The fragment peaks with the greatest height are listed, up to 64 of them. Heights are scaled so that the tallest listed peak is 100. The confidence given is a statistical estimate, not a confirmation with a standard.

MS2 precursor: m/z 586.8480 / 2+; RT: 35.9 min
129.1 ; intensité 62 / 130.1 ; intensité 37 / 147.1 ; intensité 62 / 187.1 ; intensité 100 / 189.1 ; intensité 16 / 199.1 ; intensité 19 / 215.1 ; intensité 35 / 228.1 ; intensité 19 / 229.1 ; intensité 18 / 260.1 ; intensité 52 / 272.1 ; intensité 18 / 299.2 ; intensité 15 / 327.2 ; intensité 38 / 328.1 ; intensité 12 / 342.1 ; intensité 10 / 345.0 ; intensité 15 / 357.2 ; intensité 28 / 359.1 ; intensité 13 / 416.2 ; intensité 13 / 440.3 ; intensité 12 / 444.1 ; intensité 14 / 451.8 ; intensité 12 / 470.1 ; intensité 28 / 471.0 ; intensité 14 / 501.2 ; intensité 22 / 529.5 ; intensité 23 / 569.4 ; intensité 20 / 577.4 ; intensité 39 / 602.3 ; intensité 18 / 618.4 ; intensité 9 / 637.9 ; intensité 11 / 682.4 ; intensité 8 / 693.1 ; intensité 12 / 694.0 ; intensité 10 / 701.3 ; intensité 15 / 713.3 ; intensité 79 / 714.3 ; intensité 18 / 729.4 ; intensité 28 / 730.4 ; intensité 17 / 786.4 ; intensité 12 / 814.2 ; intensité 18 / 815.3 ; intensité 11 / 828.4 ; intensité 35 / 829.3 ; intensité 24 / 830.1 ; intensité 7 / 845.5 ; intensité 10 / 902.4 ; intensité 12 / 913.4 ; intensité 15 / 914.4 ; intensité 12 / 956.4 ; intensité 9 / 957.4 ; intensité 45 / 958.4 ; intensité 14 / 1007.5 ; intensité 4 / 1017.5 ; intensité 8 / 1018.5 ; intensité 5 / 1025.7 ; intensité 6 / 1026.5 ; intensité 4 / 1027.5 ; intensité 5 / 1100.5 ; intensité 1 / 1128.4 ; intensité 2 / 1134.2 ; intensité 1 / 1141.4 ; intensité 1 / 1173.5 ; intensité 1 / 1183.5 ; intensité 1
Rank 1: DTQVKEIVLK
ID confidence: 0.99
PTMs: none; Chemical formula: C52H93N13O17; Theoretical neutral mass: 1171.6812 Da; Share of listed intensity explained: 43%; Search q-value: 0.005; From protein: Dolichyl-diphosphooligosaccharide--protein glycosyltransferase subunit 1 (rpn1.S, Q7ZX69); Position in protein: 543-552; Neutral mass: 1171.681 Da; Residues whose order the peaks leave open: K5-E6
Matched peaks:
129.1 ; intensité 62 <y1-H2O> / 130.1 ; intensité 37 <?> / 147.1 ; intensité 62 <y1> / 187.1 ; intensité 100 <?> / 189.1 ; intensité 16 <a2> / 199.1 ; intensité 19 <b2-H2O> / 215.1 ; intensité 35 <?> / 228.1 ; intensité 19 <?> / 229.1 ; intensité 18 <?> / 260.1 ; intensité 52 <y2> / 272.1 ; intensité 18 <?> / 299.2 ; intensité 15 <?> / 327.2 ; intensité 38 <b3-H2O> / 328.1 ; intensité 12 <?> / 342.1 ; intensité 10 <y3-NH3> / 345.0 ; intensité 15 <b3> / 357.2 ; intensité 28 <?> / 359.1 ; intensité 13 <y3> / 416.2 ; intensité 13 <?> / 440.3 ; intensité 12 <?> / 444.1 ; intensité 14 <b4> / 451.8 ; intensité 12 <?> / 470.1 ; intensité 28 <?> / 471.0 ; intensité 14 <?> / 501.2 ; intensité 22 <?> / 529.5 ; intensité 23 <y9^2> / 569.4 ; intensité 20 <?> / 577.4 ; intensité 39 <parent-H2O^2> / 602.3 ; intensité 18 <?> / 618.4 ; intensité 9 <?> / 637.9 ; intensité 11 <?> / 682.4 ; intensité 8 <?> / 693.1 ; intensité 12 <?> / 694.0 ; intensité 10 <?> / 701.3 ; intensité 15 <b6> / 713.3 ; intensité 79 <?> / 714.3 ; intensité 18 <?> / 729.4 ; intensité 28 <y6> / 730.4 ; intensité 17 <y6 13C> / 786.4 ; intensité 12 <?> / 814.2 ; intensité 18 <b7> / 815.3 ; intensité 11 <b7 13C> / 828.4 ; intensité 35 <y7> / 829.3 ; intensité 24 <y7 13C> / 830.1 ; intensité 7 <?> / 845.5 ; intensité 10 <?> / 902.4 ; intensité 12 <?> / 913.4 ; intensité 15 <b8> / 914.4 ; intensité 12 <?> / 956.4 ; intensité 9 <y8> / 957.4 ; intensité 45 <?> / 958.4 ; intensité 14 <?> / 1007.5 ; intensité 4 <?> / 1017.5 ; intensité 8 <?> / 1018.5 ; intensité 5 <?> / 1025.7 ; intensité 6 <?> / 1026.5 ; intensité 4 <b9> / 1027.5 ; intensité 5 <?> / 1100.5 ; intensité 1 <?> / 1128.4 ; intensité 2 <?> / 1134.2 ; intensité 1 <?> / 1141.4 ; intensité 1 <?> / 1173.5 ; intensité 1 <?> / 1183.5 ; intensité 1 <?>

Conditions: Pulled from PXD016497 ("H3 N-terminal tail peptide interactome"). The sample originates from Xenopus laevis. Recorded for this sample: material: egg extract; extract: biotinylated H3.3 N-terminal tail peptide pull-down, streptavidin beads. The enzyme used for digestion was trypsin. Spectra were recorded on Orbitrap Fusion using HCD fragmentation. The fragment scans are low resolution (about ±0.5 m/z).